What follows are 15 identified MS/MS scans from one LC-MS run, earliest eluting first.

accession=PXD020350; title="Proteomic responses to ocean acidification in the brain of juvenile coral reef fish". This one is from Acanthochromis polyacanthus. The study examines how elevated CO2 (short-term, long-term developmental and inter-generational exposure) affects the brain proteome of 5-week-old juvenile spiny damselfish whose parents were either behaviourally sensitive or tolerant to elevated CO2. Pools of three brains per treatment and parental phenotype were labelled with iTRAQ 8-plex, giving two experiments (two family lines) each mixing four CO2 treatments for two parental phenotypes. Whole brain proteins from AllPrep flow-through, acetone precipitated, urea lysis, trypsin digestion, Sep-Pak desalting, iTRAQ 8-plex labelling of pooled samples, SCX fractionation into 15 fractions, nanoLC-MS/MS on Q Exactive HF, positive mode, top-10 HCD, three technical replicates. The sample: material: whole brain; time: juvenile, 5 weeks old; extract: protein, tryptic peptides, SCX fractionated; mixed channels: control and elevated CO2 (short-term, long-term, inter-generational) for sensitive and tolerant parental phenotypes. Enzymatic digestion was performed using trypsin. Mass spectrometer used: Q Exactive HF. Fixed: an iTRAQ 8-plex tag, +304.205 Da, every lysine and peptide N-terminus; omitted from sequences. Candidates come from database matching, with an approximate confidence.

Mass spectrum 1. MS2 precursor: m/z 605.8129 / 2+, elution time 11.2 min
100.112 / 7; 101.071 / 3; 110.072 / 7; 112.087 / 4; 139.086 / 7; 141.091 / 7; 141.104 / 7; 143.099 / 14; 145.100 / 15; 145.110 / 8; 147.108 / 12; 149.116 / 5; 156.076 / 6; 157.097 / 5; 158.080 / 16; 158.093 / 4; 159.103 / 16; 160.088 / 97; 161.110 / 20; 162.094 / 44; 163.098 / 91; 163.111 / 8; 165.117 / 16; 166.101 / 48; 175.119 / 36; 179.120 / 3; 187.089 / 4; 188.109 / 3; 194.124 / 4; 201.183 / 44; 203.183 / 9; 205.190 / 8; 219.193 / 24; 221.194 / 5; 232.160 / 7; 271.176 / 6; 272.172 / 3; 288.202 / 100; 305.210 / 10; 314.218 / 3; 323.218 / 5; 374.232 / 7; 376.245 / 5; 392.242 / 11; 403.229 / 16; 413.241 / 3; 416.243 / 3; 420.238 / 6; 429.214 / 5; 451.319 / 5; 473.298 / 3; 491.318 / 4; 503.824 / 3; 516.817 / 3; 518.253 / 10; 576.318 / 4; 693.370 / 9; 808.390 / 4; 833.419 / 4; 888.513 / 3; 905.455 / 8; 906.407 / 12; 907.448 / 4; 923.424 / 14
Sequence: SAETDDLR (very high)
Species: Acanthochromis polyacanthus
Labelled peaks: 288.202 [y2], 175.119 [y1], 403.229 [y3], 923.424 [b6], 392.242 [b1], 518.253 [y4], 305.210 [whole tag], 693.370 [b4], 271.176 [y2-NH3], 158.093 [y1-NH3], 808.390 [b5], 112.087 [imm(R-NH3)]

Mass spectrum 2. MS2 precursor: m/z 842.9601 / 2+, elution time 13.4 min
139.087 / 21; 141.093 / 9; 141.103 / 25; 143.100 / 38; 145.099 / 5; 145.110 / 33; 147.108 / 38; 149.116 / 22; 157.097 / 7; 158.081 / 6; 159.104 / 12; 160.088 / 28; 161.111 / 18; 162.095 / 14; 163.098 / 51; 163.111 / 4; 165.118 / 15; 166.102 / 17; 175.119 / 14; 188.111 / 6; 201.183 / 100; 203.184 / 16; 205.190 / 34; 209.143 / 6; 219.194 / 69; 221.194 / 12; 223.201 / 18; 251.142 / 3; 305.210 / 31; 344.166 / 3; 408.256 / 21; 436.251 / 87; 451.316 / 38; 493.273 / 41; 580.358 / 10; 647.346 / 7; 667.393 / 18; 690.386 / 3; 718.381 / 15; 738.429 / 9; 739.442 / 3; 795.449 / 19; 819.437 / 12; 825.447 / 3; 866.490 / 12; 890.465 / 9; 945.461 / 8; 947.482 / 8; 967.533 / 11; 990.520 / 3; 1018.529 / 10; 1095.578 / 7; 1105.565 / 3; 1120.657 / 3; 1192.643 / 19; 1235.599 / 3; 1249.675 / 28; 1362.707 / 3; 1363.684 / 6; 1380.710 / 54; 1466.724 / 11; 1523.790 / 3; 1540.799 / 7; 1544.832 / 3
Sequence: MGPGATAGASEK (very high)
Species: Acanthochromis polyacanthus
Labelled peaks: 436.251 [b1], 493.273 [b2], 451.316 [y1], 305.210 [whole tag], 1249.675 [y11], 408.256 [a1], 795.449 [y5], 1192.643 [y10], 667.393 [y3], 718.381 [b5], 866.490 [y6], 819.437 [b6], 967.533 [y7], 1018.529 [b9], 580.358 [y2], 890.465 [b7], 738.429 [y4], 947.482 [b8], 647.346 [b4], 1095.578 [y9], 690.386 [a5], 1105.565 [b10]

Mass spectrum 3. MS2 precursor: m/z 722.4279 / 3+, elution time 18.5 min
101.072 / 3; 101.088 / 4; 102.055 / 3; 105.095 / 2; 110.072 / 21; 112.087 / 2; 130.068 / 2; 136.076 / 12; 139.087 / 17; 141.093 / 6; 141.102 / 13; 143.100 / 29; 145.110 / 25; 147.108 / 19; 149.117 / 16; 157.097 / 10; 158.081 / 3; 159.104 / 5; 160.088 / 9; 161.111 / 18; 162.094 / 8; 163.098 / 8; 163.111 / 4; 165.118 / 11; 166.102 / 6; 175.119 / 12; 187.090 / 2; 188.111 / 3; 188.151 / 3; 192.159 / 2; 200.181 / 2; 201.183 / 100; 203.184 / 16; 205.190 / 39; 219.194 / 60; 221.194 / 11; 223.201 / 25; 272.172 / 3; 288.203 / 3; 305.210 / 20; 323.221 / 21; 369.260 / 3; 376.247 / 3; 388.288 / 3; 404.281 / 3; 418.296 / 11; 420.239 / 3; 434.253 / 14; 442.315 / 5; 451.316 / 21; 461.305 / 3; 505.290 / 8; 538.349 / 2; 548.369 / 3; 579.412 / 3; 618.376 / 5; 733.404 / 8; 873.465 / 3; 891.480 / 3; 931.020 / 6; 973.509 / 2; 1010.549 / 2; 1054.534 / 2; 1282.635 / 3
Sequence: EAIDGTYIDKK (high)
Species: Acanthochromis polyacanthus
Labelled peaks: 451.316 [y1], 305.210 [whole tag], 434.253 [b1], 136.076 [imm(Y)], 505.290 [b2], 733.404 [b4], 618.376 [b3], 442.315 [y2^2], 891.480 [b6], 1282.635 [b9], 102.055 [imm(E)], 873.465 [b6-H2O], 1054.534 [b7]

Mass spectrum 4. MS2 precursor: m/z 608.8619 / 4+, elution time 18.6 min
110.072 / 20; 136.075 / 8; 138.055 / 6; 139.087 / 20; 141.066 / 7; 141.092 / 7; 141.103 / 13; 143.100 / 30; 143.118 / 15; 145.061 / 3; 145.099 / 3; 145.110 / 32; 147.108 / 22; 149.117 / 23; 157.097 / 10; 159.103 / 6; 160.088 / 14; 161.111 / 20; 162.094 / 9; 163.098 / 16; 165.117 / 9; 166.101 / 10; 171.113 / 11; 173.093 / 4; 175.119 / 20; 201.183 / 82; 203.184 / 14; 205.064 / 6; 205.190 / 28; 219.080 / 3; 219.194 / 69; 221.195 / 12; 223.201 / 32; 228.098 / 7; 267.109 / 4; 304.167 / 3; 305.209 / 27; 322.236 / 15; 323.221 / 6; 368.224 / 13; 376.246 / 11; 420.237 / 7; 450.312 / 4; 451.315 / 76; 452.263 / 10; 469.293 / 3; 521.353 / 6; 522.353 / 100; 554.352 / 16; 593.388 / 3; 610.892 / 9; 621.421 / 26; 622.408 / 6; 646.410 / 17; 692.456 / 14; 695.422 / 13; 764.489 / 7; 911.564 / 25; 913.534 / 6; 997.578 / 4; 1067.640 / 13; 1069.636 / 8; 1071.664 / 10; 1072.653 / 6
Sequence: KAEIGIAM(ox)GSGTAVAK (very high)
Labelled peaks: 522.353 [y2], 451.315 [y1], 305.209 [whole tag], 621.421 [y3], 646.410 [b7^2], 554.352 [b5^2], 692.456 [y4], 610.892 [b6^2], 469.293 [b3^2]

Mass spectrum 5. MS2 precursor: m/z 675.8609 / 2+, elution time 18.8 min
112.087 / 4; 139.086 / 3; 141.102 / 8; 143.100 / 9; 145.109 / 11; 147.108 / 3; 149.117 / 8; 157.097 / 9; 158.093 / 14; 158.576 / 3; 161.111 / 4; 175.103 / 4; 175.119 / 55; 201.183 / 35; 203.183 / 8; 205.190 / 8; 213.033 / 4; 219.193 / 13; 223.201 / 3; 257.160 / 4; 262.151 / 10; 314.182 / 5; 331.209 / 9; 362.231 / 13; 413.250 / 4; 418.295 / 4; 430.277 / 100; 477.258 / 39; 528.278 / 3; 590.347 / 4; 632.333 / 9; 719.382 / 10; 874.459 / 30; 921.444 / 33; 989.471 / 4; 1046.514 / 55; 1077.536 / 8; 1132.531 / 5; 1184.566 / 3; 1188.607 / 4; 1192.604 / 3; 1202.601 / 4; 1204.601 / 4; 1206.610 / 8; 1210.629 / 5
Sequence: GDLESDVGVR (very high)
Species: Acanthochromis polyacanthus
Labelled peaks: 430.277 [y4], 175.119 [y1], 477.258 [b2], 921.444 [b6], 874.459 [y8], 158.093 [y1-NH3], 362.231 [b1], 719.382 [b4], 632.333 [y6], 331.209 [y3], 157.097 [VG internal], 1077.536 [b8], 314.182 [y3-NH3], 413.250 [y4-NH3], 590.347 [b3], 989.471 [y9], 257.160 [y2-NH3], 112.087 [imm(R-NH3)], 528.278 [y5-NH3]

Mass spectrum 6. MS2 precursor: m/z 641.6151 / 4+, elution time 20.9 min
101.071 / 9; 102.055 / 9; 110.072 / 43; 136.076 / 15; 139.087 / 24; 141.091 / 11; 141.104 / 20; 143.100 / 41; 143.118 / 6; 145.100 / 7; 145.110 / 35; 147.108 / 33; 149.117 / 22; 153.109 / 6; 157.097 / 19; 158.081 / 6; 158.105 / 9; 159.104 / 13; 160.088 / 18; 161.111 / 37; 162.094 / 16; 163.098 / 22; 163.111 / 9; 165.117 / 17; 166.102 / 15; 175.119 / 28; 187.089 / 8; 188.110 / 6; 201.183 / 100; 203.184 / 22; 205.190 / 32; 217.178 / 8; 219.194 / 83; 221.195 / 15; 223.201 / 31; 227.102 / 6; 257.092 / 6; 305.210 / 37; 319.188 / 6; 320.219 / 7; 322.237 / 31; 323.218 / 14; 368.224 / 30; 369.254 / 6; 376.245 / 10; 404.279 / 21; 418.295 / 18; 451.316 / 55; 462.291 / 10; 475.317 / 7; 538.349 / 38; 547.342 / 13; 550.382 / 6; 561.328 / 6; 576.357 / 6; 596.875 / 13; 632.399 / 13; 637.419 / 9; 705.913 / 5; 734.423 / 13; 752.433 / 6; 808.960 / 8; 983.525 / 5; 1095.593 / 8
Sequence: KADIGVAM(ox)GISGSDVSK (very high)
Labelled peaks: 451.316 [y1], 538.349 [y2], 305.210 [whole tag], 632.399 [b7^2], 596.875 [b6^2], 734.423 [b9^2], 547.342 [b5^2], 462.291 [b3^2], 637.419 [y3], 752.433 [y4], 369.254 [b1^2], 705.913 [b8^2], 983.525 [y7]

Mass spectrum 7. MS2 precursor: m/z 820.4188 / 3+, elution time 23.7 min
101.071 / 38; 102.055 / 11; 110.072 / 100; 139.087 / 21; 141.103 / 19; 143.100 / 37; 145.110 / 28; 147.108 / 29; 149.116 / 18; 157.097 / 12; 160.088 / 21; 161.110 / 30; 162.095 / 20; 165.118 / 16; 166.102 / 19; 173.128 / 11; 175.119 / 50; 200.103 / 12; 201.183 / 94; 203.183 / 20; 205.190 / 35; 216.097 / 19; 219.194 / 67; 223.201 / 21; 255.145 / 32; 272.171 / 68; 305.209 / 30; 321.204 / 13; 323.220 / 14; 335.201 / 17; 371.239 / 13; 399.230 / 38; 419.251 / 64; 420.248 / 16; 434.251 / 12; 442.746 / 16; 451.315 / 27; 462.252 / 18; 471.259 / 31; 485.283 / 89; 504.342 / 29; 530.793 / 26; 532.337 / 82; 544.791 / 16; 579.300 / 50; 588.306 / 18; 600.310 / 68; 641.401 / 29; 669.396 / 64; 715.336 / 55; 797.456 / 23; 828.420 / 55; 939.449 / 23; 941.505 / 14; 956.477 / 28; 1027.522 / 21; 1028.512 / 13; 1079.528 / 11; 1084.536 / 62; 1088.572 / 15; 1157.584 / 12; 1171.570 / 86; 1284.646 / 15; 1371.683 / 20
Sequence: NLHQSGFSLSGAQIDDNVPR (very high)
Labelled peaks: 110.072 [imm(H)], 485.283 [y4], 1171.570 [y11], 532.337 [b2], 272.171 [y2], 600.310 [y5], 669.396 [b3], 419.251 [b1], 1084.536 [y10], 715.336 [y6], 828.420 [y7], 175.119 [y1], 579.300 [b8-H2O^2], 101.071 [imm(Q)], 399.230 [b4^2], 255.145 [y2-NH3], 471.259 [b6^2], 305.209 [whole tag], 641.401 [a3], 504.342 [a2], 956.477 [y8], 797.456 [b4], 939.449 [y8-NH3], 1027.522 [y9], 1371.683 [y13], 216.097 [QS internal], 462.252 [b6-H2O^2], 588.306 [b8^2], 335.201 [b3^2], 442.746 [b5^2], 544.791 [b7^2], 1088.572 [b7], 1284.646 [y12], 941.505 [b6], 371.239 [y3], 200.103 [AQ internal], 1157.584 [b8-H2O]

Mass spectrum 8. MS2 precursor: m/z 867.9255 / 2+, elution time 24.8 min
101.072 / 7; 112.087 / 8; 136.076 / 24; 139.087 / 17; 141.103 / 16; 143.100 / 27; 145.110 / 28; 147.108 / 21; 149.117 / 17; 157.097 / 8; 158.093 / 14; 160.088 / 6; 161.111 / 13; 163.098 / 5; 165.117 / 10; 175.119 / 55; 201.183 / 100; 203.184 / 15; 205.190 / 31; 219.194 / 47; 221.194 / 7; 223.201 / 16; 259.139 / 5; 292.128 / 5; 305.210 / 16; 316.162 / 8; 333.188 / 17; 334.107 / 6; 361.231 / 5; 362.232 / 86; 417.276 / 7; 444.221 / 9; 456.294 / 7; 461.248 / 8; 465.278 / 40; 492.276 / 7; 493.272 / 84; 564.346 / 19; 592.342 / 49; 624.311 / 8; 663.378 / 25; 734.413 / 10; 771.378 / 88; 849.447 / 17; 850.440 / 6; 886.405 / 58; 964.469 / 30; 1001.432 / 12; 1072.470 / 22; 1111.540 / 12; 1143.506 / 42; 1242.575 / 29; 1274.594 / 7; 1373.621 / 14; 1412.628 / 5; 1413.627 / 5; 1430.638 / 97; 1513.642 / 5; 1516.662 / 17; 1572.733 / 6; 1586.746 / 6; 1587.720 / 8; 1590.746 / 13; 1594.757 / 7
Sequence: GMVAADDFYQGTR (very high)
Species: Acanthochromis polyacanthus
Labelled peaks: 771.378 [y6], 362.232 [b1], 493.272 [b2], 886.405 [y7], 175.119 [y1], 592.342 [b3], 1143.506 [y10], 465.278 [a2], 964.469 [b7], 1242.575 [y11], 663.378 [b4], 136.076 [imm(Y)], 1072.470 [y9], 564.346 [a3], 849.447 [b6], 333.188 [y3], 305.210 [whole tag], 158.093 [y1-NH3], 1373.621 [y12], 1111.540 [b8], 1001.432 [y8], 734.413 [b5], 444.221 [y4-NH3], 461.248 [y4], 112.087 [imm(R-NH3)], 316.162 [y3-NH3], 624.311 [y5], 101.072 [imm(Q)], 1274.594 [b9], 292.128 [YQ internal], 259.139 [y2-NH3]

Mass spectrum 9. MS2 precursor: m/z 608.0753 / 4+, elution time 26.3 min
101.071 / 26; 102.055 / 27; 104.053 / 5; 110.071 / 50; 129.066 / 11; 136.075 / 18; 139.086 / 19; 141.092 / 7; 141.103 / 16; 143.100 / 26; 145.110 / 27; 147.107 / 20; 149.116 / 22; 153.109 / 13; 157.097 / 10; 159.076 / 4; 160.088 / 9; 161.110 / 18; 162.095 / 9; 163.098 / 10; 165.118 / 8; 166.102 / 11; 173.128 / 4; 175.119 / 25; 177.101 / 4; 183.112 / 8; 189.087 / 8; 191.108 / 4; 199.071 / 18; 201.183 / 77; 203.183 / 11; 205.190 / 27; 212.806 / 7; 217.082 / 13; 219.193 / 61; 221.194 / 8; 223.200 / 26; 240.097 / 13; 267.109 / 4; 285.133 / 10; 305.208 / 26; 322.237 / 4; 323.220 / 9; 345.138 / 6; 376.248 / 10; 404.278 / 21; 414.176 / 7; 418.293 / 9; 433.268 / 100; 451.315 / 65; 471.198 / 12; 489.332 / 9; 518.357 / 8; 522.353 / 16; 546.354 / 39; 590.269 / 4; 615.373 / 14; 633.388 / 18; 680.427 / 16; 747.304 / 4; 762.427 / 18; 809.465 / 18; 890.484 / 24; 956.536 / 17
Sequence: QLSEQLGFEHFEASAK (very high)
Species: Acanthochromis polyacanthus
Labelled peaks: 433.268 [b1], 451.315 [y1], 110.071 [imm(H)], 546.354 [b2], 102.055 [imm(E)], 101.071 [imm(Q)], 890.484 [b5], 809.465 [y5], 633.388 [b3], 762.427 [b4], 956.536 [y6], 680.427 [y4], 522.353 [y2], 615.373 [b3-H2O], 471.198 [GFEH internal], 518.357 [a2], 414.176 [FEH internal], 345.138 [SEQ internal]

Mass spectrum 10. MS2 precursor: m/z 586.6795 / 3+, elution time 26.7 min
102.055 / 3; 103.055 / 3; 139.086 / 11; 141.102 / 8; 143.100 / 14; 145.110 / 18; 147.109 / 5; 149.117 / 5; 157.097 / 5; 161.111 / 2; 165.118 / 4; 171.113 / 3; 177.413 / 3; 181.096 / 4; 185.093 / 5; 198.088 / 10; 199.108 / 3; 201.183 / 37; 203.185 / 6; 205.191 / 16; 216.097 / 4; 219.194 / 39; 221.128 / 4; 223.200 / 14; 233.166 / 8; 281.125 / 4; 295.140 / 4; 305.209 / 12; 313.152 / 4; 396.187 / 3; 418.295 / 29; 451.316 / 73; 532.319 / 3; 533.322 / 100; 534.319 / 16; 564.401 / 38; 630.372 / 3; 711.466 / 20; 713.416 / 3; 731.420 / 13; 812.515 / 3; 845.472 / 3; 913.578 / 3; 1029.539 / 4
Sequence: LDPTNTTFLK (very high)
Labelled peaks: 533.322 [b2], 451.316 [y1], 564.401 [y2], 418.295 [b1], 711.466 [y3], 731.420 [b4], 305.209 [whole tag], 198.088 [TN-H2O internal], 181.096 [PT-H2O internal], 313.152 [PTN internal], 295.140 [PTN-H2O internal], 216.097 [TN internal], 1029.539 [b7-H2O], 845.472 [b5], 713.416 [b4-H2O], 812.515 [y4], 630.372 [b3], 199.108 [PT internal], 171.113 [PT-CO internal]

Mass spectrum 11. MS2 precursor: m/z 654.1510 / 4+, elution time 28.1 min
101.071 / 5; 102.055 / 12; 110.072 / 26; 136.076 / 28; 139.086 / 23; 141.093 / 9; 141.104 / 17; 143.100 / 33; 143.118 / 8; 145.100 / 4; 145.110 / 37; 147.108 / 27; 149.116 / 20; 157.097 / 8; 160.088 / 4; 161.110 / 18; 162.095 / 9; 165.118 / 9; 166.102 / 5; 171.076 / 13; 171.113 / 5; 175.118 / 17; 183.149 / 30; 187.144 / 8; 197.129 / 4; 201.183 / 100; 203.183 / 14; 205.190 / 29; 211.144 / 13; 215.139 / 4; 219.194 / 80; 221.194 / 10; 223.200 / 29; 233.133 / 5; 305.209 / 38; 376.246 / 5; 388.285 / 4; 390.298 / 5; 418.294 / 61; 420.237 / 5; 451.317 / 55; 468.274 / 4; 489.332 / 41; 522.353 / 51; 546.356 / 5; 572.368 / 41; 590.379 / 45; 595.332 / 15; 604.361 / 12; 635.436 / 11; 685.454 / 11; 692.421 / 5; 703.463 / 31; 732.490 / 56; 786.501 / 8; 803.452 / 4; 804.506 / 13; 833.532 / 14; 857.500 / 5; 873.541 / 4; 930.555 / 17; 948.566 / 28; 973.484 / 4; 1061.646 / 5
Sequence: IATLTSGLETGKTPIAK (very high)
Labelled peaks: 418.294 [b1], 732.490 [y4], 451.317 [y1], 522.353 [y2], 590.379 [b3], 572.368 [b3-H2O], 489.332 [b2], 305.209 [whole tag], 703.463 [b4], 948.566 [b7], 930.555 [b7-H2O], 833.532 [y5], 804.506 [b5], 102.055 [imm(E)], 635.436 [y3], 685.454 [b4-H2O], 786.501 [b5-H2O], 390.298 [a1], 692.421 [TGKT internal], 1061.646 [b8]

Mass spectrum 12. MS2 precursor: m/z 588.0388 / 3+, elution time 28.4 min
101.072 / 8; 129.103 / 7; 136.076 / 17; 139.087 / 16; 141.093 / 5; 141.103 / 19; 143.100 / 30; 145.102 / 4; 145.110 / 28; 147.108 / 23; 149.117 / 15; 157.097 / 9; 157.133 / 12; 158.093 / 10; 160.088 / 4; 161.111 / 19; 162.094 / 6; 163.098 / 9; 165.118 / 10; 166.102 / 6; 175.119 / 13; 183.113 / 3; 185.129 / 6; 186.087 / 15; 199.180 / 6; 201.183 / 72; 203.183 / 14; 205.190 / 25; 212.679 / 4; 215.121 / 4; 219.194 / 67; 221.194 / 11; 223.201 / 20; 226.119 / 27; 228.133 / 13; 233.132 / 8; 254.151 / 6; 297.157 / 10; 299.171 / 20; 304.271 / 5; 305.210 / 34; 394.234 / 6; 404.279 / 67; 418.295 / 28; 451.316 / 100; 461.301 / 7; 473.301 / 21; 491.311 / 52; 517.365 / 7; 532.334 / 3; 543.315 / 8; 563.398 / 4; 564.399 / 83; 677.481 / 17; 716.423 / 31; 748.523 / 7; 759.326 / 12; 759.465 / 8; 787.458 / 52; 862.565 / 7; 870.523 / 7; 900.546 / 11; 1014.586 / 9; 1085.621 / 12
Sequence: VSPQALNAIIK (very high)
Labelled peaks: 451.316 [y1], 564.399 [y2], 404.279 [b1], 491.311 [b2], 787.458 [b5], 305.210 [whole tag], 716.423 [b4], 473.301 [b2-H2O], 299.171 [ALN internal], 677.481 [y3], 1085.621 [b8], 900.546 [b6], 297.157 [PQA internal], 1014.586 [b7], 101.072 [imm(Q)], 759.465 [a5], 748.523 [y4], 862.565 [y5]

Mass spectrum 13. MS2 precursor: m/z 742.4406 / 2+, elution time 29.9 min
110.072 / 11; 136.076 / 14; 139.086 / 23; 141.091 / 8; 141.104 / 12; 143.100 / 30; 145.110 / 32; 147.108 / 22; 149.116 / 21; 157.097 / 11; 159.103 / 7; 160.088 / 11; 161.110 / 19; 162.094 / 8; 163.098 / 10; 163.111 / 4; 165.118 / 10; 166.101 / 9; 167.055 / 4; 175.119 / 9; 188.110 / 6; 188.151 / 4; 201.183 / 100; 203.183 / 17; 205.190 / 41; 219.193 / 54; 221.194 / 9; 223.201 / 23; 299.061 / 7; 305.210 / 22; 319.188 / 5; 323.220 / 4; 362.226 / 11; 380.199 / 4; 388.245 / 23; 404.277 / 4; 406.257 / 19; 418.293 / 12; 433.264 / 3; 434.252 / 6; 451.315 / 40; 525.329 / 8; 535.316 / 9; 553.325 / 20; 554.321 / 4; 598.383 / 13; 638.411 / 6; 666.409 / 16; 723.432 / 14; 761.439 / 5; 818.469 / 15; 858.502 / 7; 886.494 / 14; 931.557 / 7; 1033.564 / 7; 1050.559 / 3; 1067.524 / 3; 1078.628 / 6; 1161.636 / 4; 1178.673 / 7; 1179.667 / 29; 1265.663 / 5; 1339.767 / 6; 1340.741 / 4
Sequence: TFLGYFK (very high)
Labelled peaks: 451.315 [y1], 305.210 [whole tag], 553.325 [b2], 406.257 [b1], 666.409 [b3], 818.469 [y4], 136.076 [imm(Y)], 886.494 [b5], 723.432 [b4], 598.383 [y2], 535.316 [b2-H2O], 525.329 [a2], 858.502 [a5], 931.557 [y5], 1033.564 [b6], 1078.628 [y6], 638.411 [a3], 761.439 [y3]

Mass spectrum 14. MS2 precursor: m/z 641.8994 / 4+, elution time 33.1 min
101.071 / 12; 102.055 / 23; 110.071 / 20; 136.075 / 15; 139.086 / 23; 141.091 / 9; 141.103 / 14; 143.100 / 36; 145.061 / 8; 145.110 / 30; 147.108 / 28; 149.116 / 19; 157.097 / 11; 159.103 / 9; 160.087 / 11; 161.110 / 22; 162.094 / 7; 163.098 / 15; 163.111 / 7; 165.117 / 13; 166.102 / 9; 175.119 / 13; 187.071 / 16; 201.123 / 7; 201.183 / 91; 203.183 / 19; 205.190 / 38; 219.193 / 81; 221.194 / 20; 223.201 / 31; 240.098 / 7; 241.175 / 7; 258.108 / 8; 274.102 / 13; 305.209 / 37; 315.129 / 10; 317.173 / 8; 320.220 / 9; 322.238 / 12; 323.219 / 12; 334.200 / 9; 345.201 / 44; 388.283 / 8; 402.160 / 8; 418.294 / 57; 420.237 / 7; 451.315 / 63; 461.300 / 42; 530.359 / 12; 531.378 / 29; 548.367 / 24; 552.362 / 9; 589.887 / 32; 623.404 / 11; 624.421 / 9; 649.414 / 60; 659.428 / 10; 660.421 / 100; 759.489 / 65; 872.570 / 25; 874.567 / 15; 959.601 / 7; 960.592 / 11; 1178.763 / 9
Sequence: LLEVLSGEQLPKPTK (very high)
Labelled peaks: 660.421 [b3], 759.489 [b4], 451.315 [y1], 649.414 [y3], 418.294 [b1], 305.209 [whole tag], 589.887 [y5^2], 531.378 [b2], 872.570 [b5], 102.055 [imm(E)], 274.102 [SGE internal], 101.071 [imm(Q)], 315.129 [GEQ internal], 552.362 [y2], 1178.763 [y5], 402.160 [SGEQ internal], 959.601 [b6]

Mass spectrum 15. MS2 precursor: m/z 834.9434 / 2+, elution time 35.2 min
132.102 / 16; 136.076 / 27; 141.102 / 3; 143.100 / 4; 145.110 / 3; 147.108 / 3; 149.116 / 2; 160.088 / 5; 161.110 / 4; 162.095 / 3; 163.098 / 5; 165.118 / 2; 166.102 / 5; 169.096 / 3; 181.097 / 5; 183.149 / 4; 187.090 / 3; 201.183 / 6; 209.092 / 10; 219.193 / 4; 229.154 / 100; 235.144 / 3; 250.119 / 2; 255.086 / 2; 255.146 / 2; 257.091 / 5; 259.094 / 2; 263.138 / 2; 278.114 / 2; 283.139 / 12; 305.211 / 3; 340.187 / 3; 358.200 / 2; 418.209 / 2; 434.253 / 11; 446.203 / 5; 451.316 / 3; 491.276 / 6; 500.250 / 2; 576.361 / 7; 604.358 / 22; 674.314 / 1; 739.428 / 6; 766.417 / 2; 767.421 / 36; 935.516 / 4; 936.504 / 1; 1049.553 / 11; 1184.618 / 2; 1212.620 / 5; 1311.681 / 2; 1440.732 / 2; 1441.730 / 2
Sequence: EGLYPANYVEPI (very high)
Species: Acanthochromis polyacanthus
Labelled peaks: 229.154 [y2], 767.421 [b4], 136.076 [imm(Y)], 604.358 [b3], 132.102 [y1], 283.139 [PAN internal], 1049.553 [b7], 434.253 [b1], 576.361 [a3], 739.428 [a4], 491.276 [b2], 1212.620 [b8], 446.203 [YPAN internal], 935.516 [b6], 141.102 [PA-CO internal], 340.187 [y3-H2O], 169.096 [PA internal], 235.144 [YV-CO internal], 305.211 [whole tag], 250.119 [NY-CO internal], 1441.730 [b10+i], 1440.732 [b10], 1311.681 [b9], 1184.618 [a8], 358.200 [y3], 263.138 [YV internal], 278.114 [NY internal], 674.314 [PANYVE internal]